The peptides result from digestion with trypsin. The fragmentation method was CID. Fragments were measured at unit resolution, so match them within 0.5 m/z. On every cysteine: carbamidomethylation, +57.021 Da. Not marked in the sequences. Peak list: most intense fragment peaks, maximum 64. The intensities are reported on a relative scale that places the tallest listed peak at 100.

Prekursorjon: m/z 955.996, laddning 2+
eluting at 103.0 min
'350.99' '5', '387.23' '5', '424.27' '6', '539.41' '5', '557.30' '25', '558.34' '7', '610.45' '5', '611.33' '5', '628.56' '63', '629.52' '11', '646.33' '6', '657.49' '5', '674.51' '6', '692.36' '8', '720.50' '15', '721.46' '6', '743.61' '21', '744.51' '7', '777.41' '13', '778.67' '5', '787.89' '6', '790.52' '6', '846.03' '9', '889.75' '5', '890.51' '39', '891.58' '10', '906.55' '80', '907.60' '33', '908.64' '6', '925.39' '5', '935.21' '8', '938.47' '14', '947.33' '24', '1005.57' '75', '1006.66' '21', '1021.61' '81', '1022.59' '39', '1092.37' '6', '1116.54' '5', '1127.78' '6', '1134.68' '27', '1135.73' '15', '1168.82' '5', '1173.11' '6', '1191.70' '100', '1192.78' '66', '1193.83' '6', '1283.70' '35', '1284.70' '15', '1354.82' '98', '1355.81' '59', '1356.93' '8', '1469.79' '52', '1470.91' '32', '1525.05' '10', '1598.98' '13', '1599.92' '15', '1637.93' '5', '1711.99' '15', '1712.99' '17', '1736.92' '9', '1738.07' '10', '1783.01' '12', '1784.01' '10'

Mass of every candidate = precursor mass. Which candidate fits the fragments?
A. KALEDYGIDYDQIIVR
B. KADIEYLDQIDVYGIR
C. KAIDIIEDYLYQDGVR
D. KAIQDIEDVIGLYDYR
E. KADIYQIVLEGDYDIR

A fits best. b and y ions matched to peaks: 22 for A, 9 for B, 8 for C, 9 for D and 5 for E.

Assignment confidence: almost certain
Matched peaks: 387.23 y3, 628.56 y5, 743.61 y6, 906.55 y7, 1021.61 y8, 1134.68 y9, 1191.70 y10, 1354.82 y11, 1469.79 y12, 1598.98 y13, 1711.99 y14, 1783.01 y15, 557.30 b5, 720.50 b6, 777.41 b7, 890.51 b8, 1005.57 b9, 1168.82 b10, 1283.70 b11, 1637.93 b14, 1736.92 b15, 610.45 y5-H2O, 1116.54 y9-H2O, 424.27 b4-H2O, 539.41 b5-H2O, 692.36 a6, 947.33 precursor-H2O^2, 558.34 b5 isotope, 629.52 y5 isotope, 721.46 b6 isotope, 744.51 y6 isotope, 891.58 b8 isotope, 907.60 y7 isotope, 1006.66 b9 isotope, 1022.59 y8 isotope, 1135.73 y9 isotope, 1192.78 y10 isotope, 1284.70 b11 isotope, 1355.81 y11 isotope, 1470.91 y12 isotope, 1599.92 y13 isotope, 1712.99 y14 isotope, 1738.07 b15 isotope, 1784.01 y15 isotope